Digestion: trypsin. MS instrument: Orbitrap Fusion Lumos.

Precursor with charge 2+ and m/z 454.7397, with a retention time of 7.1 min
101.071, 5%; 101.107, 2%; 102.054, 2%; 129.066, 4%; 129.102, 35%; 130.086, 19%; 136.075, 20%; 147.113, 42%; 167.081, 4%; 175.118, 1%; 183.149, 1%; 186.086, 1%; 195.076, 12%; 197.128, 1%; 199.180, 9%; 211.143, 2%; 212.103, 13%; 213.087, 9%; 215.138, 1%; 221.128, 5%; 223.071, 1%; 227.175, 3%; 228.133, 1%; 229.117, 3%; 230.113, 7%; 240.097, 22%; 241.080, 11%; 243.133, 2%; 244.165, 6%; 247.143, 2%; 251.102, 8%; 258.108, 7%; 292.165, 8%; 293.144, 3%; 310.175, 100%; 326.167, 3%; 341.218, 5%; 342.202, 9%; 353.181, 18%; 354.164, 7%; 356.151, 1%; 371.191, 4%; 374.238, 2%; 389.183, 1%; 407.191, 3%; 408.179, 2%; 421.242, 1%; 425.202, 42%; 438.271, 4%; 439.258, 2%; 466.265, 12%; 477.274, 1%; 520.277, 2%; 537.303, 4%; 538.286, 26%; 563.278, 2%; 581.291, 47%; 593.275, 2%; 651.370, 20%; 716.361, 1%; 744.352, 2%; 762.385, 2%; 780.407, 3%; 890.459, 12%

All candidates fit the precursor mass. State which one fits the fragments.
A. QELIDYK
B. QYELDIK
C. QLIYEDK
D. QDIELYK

It's A: QELIDYK.

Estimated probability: 0.99
Ion assignments: a1 101.07; imm K 101.11; imm E 102.05; y1-H2O 129.10; y1-NH3 130.09; imm Y 136.08; y1 147.11; internal-LI-CO 199.18; internal-EL-CO 215.14; internal-LI 227.18; internal-ID 229.12; a2 230.11; b2-H2O 240.10; b2-NH3 241.08; internal-EL 243.13; b2 258.11; y2-H2O 292.17; y2 310.18; internal-LID 342.20; b3-H2O 353.18; b3-NH3 354.16; b3 371.19; y3-H2O 407.19; y3-NH3 408.18; y3 425.20; b4-H2O 466.27; y4-H2O 520.28; y4 538.29; b5-H2O 581.29; y5 651.37; b6-H2O 744.35; y6 780.41